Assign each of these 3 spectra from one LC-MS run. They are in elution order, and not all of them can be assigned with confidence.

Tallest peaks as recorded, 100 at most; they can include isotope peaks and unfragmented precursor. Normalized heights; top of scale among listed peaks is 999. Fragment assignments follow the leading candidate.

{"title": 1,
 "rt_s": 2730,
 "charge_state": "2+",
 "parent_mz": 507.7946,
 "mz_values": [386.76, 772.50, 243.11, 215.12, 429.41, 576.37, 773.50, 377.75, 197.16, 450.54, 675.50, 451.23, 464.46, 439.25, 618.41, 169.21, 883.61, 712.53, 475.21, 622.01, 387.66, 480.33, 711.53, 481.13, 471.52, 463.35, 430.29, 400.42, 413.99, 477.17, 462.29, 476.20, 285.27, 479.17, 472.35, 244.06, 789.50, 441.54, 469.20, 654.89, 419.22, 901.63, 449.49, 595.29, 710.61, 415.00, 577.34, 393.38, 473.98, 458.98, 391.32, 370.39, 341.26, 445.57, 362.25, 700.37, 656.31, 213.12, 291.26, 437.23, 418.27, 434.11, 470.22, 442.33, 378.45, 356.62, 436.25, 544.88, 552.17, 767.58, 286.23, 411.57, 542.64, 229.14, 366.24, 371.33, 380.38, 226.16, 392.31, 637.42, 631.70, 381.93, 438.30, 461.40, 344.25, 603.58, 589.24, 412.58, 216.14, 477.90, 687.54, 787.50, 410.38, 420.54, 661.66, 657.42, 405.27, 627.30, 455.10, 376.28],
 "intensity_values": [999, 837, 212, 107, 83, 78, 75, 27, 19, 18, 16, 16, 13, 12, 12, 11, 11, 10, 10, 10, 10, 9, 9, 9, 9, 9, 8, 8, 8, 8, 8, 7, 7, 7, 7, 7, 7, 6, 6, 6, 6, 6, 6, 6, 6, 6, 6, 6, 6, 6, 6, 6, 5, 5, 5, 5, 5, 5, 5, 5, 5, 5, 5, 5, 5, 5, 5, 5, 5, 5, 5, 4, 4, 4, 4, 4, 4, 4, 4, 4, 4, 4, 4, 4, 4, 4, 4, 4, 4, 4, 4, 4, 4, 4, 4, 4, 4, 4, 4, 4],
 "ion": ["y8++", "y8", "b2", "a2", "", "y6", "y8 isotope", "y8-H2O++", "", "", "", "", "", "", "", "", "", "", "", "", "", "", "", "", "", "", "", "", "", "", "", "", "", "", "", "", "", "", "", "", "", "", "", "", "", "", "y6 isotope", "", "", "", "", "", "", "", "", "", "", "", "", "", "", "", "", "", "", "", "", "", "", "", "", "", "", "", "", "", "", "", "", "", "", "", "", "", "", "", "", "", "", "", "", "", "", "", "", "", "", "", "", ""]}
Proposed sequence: IEPVTLAGSK
Match probability: 90%
Explained intensity: 78%
Organism: Mesomycoplasma hyopneumoniae
Neutral mass: 1013.575 Da

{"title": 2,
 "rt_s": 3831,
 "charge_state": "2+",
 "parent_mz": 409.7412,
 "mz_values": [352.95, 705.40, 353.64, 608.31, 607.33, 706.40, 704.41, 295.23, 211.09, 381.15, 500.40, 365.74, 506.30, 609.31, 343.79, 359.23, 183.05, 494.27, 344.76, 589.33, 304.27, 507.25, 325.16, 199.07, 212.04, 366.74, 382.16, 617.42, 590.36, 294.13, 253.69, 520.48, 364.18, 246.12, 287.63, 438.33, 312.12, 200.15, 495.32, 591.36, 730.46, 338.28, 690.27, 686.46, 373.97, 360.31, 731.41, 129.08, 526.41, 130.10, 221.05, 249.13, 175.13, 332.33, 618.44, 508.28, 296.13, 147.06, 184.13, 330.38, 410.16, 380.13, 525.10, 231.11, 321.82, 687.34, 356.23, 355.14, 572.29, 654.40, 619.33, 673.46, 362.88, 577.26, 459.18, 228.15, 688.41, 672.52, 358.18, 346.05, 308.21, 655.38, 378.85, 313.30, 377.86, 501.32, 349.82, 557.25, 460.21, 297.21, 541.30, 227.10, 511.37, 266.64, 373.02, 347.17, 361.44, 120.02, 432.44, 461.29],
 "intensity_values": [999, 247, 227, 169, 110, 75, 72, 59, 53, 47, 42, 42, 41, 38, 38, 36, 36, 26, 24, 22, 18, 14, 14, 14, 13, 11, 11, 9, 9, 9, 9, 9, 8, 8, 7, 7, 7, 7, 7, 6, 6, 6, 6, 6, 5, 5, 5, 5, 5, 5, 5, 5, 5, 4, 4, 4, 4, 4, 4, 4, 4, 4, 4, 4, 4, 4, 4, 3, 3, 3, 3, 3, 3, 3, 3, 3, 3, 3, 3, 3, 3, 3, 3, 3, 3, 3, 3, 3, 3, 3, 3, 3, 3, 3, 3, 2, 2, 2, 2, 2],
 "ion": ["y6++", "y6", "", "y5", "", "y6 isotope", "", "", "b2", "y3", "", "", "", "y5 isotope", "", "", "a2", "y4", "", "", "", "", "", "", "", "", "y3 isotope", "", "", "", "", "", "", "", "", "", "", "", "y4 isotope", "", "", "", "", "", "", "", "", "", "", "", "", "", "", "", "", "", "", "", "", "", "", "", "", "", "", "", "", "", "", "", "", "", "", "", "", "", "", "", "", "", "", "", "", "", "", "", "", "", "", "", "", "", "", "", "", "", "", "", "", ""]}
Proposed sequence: LPNISFK
Match probability: 80%
Neutral mass: 817.468 Da

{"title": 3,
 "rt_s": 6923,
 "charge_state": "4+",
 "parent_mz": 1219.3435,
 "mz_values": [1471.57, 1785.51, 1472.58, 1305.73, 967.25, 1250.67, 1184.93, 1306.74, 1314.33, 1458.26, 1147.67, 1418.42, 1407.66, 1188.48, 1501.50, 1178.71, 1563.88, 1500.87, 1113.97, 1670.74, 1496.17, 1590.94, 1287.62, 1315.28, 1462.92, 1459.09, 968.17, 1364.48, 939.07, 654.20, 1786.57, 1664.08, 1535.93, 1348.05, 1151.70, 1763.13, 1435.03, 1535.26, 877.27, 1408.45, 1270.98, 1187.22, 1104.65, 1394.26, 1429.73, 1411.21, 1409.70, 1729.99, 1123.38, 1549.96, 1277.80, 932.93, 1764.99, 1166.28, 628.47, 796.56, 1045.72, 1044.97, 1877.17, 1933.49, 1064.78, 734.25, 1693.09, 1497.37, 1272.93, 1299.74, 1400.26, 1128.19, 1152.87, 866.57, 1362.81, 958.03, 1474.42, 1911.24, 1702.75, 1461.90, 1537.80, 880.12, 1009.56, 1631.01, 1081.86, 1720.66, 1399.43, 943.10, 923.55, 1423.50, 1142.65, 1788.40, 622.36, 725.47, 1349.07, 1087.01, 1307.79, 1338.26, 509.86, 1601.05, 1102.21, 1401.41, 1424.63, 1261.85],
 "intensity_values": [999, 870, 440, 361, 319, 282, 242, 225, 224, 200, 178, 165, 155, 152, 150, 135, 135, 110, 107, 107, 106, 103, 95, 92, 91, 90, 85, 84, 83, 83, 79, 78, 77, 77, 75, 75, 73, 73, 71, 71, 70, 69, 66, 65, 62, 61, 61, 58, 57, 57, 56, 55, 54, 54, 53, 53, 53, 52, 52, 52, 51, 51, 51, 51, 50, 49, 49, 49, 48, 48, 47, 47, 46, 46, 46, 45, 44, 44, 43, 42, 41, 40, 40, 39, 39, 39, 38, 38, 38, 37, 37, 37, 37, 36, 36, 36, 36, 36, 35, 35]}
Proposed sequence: unassigned
Neutral mass: 4873.345 Da

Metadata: The study covers Mesomycoplasma hyopneumoniae 232 and Mycoplasma feriruminatoris. Sample details: strain: 232; material: cells; medium: Hayflick medium without glucose with 0.5% sodium pyruvate; time: 48 h growth. Peptides were generated by digestion with trypsin. Acquisition details: instrument LTQ Orbitrap Velos, fragmentation CID. Fragment m/z values are accurate only to about 0.5.